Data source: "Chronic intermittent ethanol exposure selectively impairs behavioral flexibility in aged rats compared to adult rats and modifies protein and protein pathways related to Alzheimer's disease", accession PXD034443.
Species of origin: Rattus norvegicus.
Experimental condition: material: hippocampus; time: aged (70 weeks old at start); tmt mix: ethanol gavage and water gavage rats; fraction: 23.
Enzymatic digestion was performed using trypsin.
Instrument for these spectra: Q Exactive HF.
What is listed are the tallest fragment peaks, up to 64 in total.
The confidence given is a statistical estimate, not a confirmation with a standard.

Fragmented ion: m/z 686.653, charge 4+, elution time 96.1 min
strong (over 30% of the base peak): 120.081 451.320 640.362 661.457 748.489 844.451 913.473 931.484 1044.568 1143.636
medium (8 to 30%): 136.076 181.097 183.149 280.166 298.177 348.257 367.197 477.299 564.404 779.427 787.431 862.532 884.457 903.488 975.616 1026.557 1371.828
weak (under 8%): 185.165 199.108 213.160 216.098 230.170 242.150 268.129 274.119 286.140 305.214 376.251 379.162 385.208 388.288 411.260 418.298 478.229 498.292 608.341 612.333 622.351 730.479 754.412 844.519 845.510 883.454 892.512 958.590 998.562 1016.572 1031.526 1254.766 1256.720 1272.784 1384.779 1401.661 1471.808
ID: [+304.2071]-ATYFGSIVLQSPTVINSPLK[+304.2071] - 99%
Mods: a TMTpro tag on the N-terminus and a TMTpro tag on K20 | Elemental formula: C115[13C]14H209N25[15N]4O35 | Matched intensity: 89% | Backbone bonds with an ion: 17 of 19 | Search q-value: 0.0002 | Residues the ladder does not order: P12-V14
Fragment ions: 451.320 (y1+), 564.404 (y2+), 661.457 (y3+), 748.489 (y4+), 862.532 (y5+), 975.616 (y6+), 1272.784 (y9+), 376.251 (b1+), 477.299 (b2+), 640.362 (b3+), 787.431 (b4+), 844.451 (b5+), 931.484 (b6+), 1044.568 (b7+), 1143.636 (b8+), 1256.720 (b9+), 1384.779 (b10+), 1471.808 (b11+), 730.479 (y4-H2O+), 844.519 (y5-H2O+), 845.510 (y5-NH3+), 958.590 (y6-NH3+), 1254.766 (y9-H2O+), 622.351 (b3-H2O+), 913.473 (b6-H2O+), 1026.557 (b7-H2O+), 348.257 (a1+), 903.488 (a6+), 1016.572 (a7+), 181.097 (internal PT-H2O), 185.165 (internal IV-CO), 199.108 (internal PT), 213.160 (internal IV), 216.098 (internal QS), 242.150 (internal LQ), 268.129 (internal SPT-H2O), 280.166 (internal PTV-H2O), 286.140 (internal SPT), 298.177 (internal PTV), 385.208 (internal SPTV), 411.260 (internal PTVI), 612.333 (internal PTVINS), 120.081 (imm(F)), 136.076 (imm(Y)), 305.214 (tag ion)